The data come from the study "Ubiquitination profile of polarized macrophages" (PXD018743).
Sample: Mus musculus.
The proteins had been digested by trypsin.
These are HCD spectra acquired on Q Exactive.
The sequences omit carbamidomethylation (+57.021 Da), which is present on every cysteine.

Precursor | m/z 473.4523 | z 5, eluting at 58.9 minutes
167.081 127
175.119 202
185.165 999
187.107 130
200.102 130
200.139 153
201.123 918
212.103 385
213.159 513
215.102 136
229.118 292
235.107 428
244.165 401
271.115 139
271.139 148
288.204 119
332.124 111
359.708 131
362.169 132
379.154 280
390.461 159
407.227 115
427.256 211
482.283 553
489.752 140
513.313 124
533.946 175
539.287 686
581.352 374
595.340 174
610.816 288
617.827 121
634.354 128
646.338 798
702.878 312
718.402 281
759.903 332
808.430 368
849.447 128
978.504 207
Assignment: VIVDFSSPNIAK(gg)EMHVGHLR
Estimated confidence: secure
Molecular formula: C104H167N31O30S | Calculated monoisotopic mass: 2362.2216 Da | Explained intensity: 68% | Bonds covered: 14 of 19 | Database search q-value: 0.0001 | Taxon: Mus musculus | Measured neutral mass: 2362.225 Da
Assigned peaks:
175.12,y1
185.17,a2
187.11,internal VD-28
212.10,internal PN
213.16,b2
215.10,internal VD
235.11,internal FS
288.20,y2
359.71,y6^2
362.17,internal VDF
427.26,b4
482.28,y4
489.75,y8^2
539.29,y13^3
581.35,y5
610.82,y9^2
646.34,y10^2
702.88,y11^2
718.40,y6
759.90,y12^2
808.43,y13^2
849.45,y7
978.50,y8